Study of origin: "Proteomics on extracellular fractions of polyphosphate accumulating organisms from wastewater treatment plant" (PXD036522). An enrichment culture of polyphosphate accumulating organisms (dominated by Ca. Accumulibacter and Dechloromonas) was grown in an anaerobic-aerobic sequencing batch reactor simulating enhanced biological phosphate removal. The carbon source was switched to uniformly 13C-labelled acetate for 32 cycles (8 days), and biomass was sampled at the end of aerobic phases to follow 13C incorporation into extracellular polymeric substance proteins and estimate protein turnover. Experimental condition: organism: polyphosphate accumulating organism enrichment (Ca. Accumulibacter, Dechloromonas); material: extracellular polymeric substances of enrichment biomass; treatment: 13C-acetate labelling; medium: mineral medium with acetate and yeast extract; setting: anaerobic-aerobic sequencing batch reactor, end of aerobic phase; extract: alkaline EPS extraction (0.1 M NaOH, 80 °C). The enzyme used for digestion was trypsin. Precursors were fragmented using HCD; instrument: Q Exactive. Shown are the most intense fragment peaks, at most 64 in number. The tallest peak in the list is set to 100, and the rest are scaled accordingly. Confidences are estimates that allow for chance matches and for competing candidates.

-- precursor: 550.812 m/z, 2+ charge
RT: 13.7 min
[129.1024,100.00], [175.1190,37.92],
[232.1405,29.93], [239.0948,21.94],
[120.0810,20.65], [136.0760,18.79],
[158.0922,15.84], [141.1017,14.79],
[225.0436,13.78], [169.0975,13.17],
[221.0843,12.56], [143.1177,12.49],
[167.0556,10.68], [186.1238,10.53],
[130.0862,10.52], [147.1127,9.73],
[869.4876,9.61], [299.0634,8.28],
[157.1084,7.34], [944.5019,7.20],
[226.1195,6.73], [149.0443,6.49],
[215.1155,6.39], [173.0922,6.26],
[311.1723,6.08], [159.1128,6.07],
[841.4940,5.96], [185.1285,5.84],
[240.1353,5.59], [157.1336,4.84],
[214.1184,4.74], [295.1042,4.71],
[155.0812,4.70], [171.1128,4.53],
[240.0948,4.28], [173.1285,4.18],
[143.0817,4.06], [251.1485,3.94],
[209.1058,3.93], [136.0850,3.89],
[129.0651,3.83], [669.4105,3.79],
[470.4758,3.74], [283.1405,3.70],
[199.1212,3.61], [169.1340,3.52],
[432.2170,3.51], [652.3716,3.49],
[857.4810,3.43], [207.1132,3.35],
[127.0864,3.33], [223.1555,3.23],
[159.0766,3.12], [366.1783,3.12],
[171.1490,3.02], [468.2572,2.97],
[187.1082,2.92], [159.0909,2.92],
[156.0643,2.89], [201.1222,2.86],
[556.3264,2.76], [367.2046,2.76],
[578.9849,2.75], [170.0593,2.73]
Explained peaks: 175.1190 y1 | 232.1405 y2 | 432.2170 y4 | 857.4810 y8 | 944.5019 y9 | 556.3264 b5 | 669.4105 b6 | 869.4876 b8 | 157.1084 y1-H2O | 158.0922 y1-NH3 | 215.1155 y2-NH3 | 468.2572 b4-NH3 | 652.3716 b6-NH3 | 841.4940 a8
Interpretation: RSLQALAEGR
Confidence: favoured
Could also be: RSIQALAEGR, outside chance
These differ only by I and L, which have the same mass.
Precursor neutral mass: 1099.609 Da